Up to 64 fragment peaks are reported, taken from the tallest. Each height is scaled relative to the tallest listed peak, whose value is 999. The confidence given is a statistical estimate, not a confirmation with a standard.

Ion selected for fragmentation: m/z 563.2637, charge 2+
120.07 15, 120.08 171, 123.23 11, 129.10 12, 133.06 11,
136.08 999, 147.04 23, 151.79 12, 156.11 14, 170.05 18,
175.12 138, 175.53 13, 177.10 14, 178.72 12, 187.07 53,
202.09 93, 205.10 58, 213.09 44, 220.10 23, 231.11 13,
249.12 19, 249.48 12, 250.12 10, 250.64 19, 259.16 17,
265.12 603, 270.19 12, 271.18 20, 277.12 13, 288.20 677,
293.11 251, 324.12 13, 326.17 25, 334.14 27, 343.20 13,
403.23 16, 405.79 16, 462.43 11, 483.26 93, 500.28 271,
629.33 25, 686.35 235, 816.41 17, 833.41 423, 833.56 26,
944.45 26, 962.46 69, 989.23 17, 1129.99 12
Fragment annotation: 175.12 is y(1) +R; 288.20 is y(2) +L; 403.23 is y(3) +D; 500.28 is y(4) +P; 250.64 is y(4)²⁺; 629.33 is y(5) +E; 686.35 is y(6) +G; 833.41 is y(7) +F; 962.46 is y(8) +E; 293.11 is b(2) +YE; 270.19 is y(2)-H2O; 271.18 is y(2)-NH3; 483.26 is y(4)-NH3; 944.45 is y(8)-H2O; 265.12 is a(2); 177.10 is int(FG-CO); 187.07 is int(GE); 205.10 is int(FG); 213.09 is int(PD); 249.12 is int(EF-CO); 277.12 is int(EF); 326.17 is int(PDL); 334.14 is int(EFG); 120.08 is imm F; 136.08 is imm Y
Peptide candidates:
* YEFGEPDLR, 99%
Calculated monoisotopic mass: 1124.5138 Da
Share of listed intensity explained: 91%
Backbone bonds with an ion: 8 of 8
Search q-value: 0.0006
Measured neutral mass: 1124.513 Da

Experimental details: Proteins were proteolysed with trypsin.